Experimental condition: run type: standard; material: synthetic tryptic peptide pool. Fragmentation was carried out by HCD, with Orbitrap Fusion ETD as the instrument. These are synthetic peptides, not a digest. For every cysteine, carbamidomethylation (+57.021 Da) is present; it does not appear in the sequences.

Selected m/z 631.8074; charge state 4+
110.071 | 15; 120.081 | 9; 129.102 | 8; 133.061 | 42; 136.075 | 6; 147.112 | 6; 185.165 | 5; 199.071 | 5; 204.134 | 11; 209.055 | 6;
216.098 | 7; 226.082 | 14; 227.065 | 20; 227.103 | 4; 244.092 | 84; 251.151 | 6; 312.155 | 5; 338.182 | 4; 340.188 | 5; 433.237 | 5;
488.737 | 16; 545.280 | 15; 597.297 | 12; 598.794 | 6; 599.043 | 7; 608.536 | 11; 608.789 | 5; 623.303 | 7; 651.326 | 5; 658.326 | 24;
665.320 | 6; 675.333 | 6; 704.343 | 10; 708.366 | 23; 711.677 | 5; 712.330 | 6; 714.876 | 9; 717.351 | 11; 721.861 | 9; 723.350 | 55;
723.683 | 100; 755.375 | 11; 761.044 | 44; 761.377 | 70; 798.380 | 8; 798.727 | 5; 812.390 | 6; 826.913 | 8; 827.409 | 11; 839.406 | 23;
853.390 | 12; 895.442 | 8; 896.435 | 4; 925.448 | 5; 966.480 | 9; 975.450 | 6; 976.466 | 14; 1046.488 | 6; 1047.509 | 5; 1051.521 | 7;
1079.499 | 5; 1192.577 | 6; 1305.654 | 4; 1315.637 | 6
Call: DQLGSSFHSHLPELHMFQTQGK
Chance of being right: 99%
Chemical formula: C111H166N32O34S | Monoisotopic mass: 2523.1965 Da | Matched intensity: 72% | Bond coverage: 14 of 21 | Precursor neutral mass: 2523.200 Da | Order taken from the database: D1-Q2, S6-F7, S9-L11, P12-E13, F17-Q18, T19-Q20
Peak identities:
110.071 | 15 = imm. H; 120.081 | 9 = imm. F; 129.102 | 8 = y1-H2O; 133.061 | 42 = unassigned; 136.075 | 6 = unassigned; 147.112 | 6 = y1; 185.165 | 5 = unassigned; 199.071 | 5 = unassigned; 204.134 | 11 = y2; 209.055 | 6 = unassigned;
216.098 | 7 = a2; 226.082 | 14 = b2-H2O; 227.065 | 20 = b2-NH3; 227.103 | 4 = internal PE; 244.092 | 84 = b2; 251.151 | 6 = internal HL; 312.155 | 5 = unassigned; 338.182 | 4 = internal SHL; 340.188 | 5 = internal LPE; 433.237 | 5 = y4;
488.737 | 16 = y8²⁺; 545.280 | 15 = y9²⁺; 597.297 | 12 = y15³⁺; 598.794 | 6 = unassigned; 599.043 | 7 = unassigned; 608.536 | 11 = unassigned; 608.789 | 5 = unassigned; 623.303 | 7 = unassigned; 651.326 | 5 = unassigned; 658.326 | 24 = y11²⁺;
665.320 | 6 = unassigned; 675.333 | 6 = y17³⁺; 704.343 | 10 = y18³⁺; 708.366 | 23 = y6; 711.677 | 5 = unassigned; 712.330 | 6 = unassigned; 714.876 | 9 = unassigned; 717.351 | 11 = unassigned; 721.861 | 9 = unassigned; 723.350 | 55 = y19³⁺;
723.683 | 100 = y19³⁺ isotope; 755.375 | 11 = unassigned; 761.044 | 44 = y20³⁺; 761.377 | 70 = y20³⁺ isotope; 798.380 | 8 = unassigned; 798.727 | 5 = unassigned; 812.390 | 6 = unassigned; 826.913 | 8 = y14²⁺; 827.409 | 11 = y14²⁺ isotope; 839.406 | 23 = y7;
853.390 | 12 = unassigned; 895.442 | 8 = y15²⁺; 896.435 | 4 = unassigned; 925.448 | 5 = unassigned; 966.480 | 9 = unassigned; 975.450 | 6 = unassigned; 976.466 | 14 = y8; 1046.488 | 6 = b18²⁺; 1047.509 | 5 = unassigned; 1051.521 | 7 = unassigned;
1079.499 | 5 = unassigned; 1192.577 | 6 = unassigned; 1305.654 | 4 = unassigned; 1315.637 | 6 = y11